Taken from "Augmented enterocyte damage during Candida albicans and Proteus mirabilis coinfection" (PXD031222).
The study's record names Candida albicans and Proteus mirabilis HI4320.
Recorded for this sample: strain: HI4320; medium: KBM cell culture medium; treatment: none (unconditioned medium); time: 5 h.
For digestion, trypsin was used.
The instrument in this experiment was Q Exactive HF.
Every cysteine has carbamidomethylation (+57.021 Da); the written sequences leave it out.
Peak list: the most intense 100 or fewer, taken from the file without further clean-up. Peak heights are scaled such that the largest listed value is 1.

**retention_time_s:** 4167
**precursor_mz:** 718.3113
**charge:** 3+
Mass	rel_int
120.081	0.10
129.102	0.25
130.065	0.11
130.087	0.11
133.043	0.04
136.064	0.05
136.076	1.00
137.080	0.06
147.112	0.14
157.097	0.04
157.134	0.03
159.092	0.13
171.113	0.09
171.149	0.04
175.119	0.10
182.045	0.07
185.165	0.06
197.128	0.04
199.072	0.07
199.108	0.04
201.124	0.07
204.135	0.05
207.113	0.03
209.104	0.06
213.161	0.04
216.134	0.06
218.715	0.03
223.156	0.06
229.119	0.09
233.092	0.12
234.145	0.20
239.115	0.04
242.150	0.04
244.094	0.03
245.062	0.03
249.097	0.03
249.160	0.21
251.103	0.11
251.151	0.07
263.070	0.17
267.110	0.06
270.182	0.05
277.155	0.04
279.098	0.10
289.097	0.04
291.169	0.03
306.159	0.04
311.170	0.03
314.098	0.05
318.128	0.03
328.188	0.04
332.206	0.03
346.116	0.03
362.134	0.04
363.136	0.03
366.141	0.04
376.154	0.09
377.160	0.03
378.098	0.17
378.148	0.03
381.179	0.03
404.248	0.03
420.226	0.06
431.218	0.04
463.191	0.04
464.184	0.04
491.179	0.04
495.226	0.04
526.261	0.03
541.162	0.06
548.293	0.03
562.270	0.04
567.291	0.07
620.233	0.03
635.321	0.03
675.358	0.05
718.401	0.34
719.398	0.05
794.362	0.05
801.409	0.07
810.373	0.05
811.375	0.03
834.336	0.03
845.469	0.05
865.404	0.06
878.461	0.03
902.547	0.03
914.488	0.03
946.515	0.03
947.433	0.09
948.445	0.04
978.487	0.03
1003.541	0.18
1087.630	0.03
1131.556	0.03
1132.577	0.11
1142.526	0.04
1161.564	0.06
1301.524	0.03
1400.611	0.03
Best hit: YDM(ox)DLVVCGHHQDFWSK (confidence 0.99)
PTMs: oxidation on M3
Molecular formula: C95H133N25O29S2
Precursor error: -1.0 ppm
Explained intensity: 43%
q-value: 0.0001
Protein match: Universal stress protein (uspA, B4F019)
Fragment matches:
147.112 → y1
234.145 → y2
420.226 → y3
567.291 → y4
810.373 → y6
947.433 → y7
1301.524 → y10
1400.611 → y11
279.098 → b2
541.162 → b4
129.102 → y1-H2O
130.087 → y1-NH3
216.134 → y2-H2O
362.134 → b3-CH4SO
251.103 → a2
328.188 → internal DLV
376.154 → internal M(ox)DL
378.098 → internal DM(ox)D
491.179 → internal DM(ox)DL
120.081 → F immonium
133.043 → C(cam) immonium
136.076 → Y immonium
159.092 → W immonium
137.080 → Y immonium iso1
377.160 → internal M(ox)DL iso1
811.375 → y6 iso1